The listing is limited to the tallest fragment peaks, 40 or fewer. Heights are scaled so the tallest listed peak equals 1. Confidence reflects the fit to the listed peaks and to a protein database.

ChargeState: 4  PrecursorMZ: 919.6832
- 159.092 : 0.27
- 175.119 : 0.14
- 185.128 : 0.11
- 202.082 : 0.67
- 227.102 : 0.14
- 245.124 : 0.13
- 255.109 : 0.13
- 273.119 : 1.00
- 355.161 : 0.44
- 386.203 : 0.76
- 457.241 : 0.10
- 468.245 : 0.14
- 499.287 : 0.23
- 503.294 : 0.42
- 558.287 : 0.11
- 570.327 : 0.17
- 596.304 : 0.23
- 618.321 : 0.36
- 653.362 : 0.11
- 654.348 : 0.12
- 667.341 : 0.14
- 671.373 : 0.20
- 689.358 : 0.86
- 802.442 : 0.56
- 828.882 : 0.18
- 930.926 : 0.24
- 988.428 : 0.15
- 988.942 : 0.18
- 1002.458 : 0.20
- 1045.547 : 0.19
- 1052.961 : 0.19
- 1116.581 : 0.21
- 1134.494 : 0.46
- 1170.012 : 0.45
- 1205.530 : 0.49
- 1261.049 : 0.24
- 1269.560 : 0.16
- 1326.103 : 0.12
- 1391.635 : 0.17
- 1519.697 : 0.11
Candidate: NSAIIATPEQLQAAYEDGFHQC[+57.0215]DAGWLADQTVR 0.99
Monoisotopic mass: 3674.7060 Da; Precursor error: -0.6 ppm; Share of listed intensity explained: 95%; Protein: Aggrecan core protein (ACAN, P16112); Protein's organism: Homo sapiens; Neutral mass: 3674.704 Da; Cleavage: one end was not made by the enzyme; Residues the ladder does not order: N1-S2, P8-Q10, E16-D17, G18-F19, C22-D23, G25-W26, Q30-V32
Interpreted peaks:
175.119 → y1
503.294 → y4
618.321 → y5
689.358 → y6
802.442 → y7
1045.547 → y9
1116.581 → y10
1391.635 → y12
1519.697 → y13
828.882 → y14^2+
930.926 → y16^2+
1052.961 → y18^2+
1134.494 → y19^2+
1170.012 → y20^2+
1205.530 → y21^2+
1269.560 → y22^2+
1326.103 → y23^2+
1002.458 → y26^3+
202.082 → b2
273.119 → b3
386.203 → b4
499.287 → b5
570.327 → b6
671.373 → b7
1261.049 → y22-NH3^2+
255.109 → b3-H2O
653.362 → b7-H2O
654.348 → b7-NH3
245.124 → a3
185.128 → internal AI
227.102 → internal PE
355.161 → internal PEQ
468.245 → internal PEQL
596.304 → internal PEQLQ
667.341 → internal PEQLQA
159.092 → Imm-W

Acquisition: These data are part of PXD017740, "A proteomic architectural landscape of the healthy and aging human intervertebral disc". Sample species: Homo sapiens. Sample conditions: material: intervertebral disc; extract: 4M guanidine hydrochloride extract, tryptic peptides; fraction: high pH reversed-phase fraction 2. Peptides were produced with trypsin as the protease. Fragmentation was carried out by HCD, with Orbitrap Fusion Lumos as the instrument.